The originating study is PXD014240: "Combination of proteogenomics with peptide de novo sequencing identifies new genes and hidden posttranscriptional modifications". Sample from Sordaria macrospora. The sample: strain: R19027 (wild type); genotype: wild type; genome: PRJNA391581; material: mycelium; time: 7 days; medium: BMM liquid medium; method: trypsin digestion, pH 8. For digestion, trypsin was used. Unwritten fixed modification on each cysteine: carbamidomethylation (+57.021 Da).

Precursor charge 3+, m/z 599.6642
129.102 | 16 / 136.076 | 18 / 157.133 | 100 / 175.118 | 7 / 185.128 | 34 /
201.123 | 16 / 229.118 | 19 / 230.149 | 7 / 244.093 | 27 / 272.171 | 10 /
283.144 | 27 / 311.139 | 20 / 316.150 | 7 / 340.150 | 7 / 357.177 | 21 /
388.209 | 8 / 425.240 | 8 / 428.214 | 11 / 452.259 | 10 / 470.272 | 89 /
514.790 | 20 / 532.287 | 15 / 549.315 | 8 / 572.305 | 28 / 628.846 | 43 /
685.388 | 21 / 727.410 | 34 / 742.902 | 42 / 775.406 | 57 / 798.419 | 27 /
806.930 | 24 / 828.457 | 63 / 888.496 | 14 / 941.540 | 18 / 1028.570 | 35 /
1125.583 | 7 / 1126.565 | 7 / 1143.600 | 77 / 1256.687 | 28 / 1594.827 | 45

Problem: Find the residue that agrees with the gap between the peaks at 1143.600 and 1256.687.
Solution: The spacing of 113.087 matches leucine or isoleucine (L/I), whose residue mass is 113.084.

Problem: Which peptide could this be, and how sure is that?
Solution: ALQDIIDSLTKEPTPR - near certain

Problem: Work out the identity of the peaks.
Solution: a2 (157.13) | y1 (175.12) | b2 (185.13) | SL internal (201.12) | DI internal (229.12) | TK internal (230.15) | QD internal (244.09) | y2 (272.17) | IDS internal (316.15) | LQD internal (357.18) | b4 (428.21) | y4-H2O (452.26) | y4 (470.27) | y9(2+) (514.79) | y10(2+) (572.31) | y11(2+) (628.85) | y12(2+) (685.39) | y6 (727.41) | y13(2+) (742.90) | y14-NH3(2+) (798.42) | y14(2+) (806.93) | y7 (828.46) | y8 (941.54) | y9 (1028.57) | y10-H2O (1125.58) | y10-NH3 (1126.57) | y10 (1143.60) | y11 (1256.69)

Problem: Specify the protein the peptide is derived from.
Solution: Histone-lysine N-methyltransferase, H3 lysine-36 specific (SMACR_06682, A0A8S8ZFR8), residues 622 to 637.